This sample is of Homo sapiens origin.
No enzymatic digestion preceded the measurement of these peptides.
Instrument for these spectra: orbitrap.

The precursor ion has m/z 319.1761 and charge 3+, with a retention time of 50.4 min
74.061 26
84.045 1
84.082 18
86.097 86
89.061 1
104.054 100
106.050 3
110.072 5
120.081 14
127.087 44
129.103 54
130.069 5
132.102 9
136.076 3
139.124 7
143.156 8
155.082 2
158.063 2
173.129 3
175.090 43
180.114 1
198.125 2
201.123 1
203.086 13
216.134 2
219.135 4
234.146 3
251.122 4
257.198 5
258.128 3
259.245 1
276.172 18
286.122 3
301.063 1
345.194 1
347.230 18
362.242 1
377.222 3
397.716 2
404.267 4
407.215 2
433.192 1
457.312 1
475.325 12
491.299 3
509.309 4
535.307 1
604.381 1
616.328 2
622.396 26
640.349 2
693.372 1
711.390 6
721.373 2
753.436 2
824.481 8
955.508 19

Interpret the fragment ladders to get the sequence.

The precursor at m/z 319.1761, charge 3+, has a neutral mass of 954.506 Da.

The y ladder begins at 19.018 (water plus a proton) and is read from the C-terminus:
y1 132.102: +113.084 = L/I
y2 219.135: +87.033 = S
y3 347.230: +128.095 = K
y4 475.325: +128.095 = K
y5 622.396: +147.071 = F
y6 753.436: +131.040 = M
y7 824.481: +71.045 = A
Spacing between the final y ion and MH+: 131.03 = M

The matched sequence, MAMFKKSL, has a theoretical mass of 954.503 Da. These steps cannot tell L from I.

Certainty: 0.99
Peaks accounted for: 104.054 (imm(M)), 86.097 (imm(L/I)), 175.090 (a2+), 622.396 (y5+), 955.508 (p+), 84.082 (imm(K-NH3)), 347.230 (y3+), 276.172 (int FK), 120.081 (imm(F)), 203.086 (b2+), 475.325 (y4+), 132.102 (y1+), 824.481 (y7+), 257.198 (int KK), 404.267 (int FKK), 219.135 (y2+), 491.299 (int FKKS), 377.222 (y6++), 198.125 (int KS-H2O), 216.134 (int KS), 407.215 (int MFK), 753.436 (y6+), 604.381 (y5-H2O+), 535.307 (int MFKK), 201.123 (y2-H2O+), 457.312 (y4-H2O+)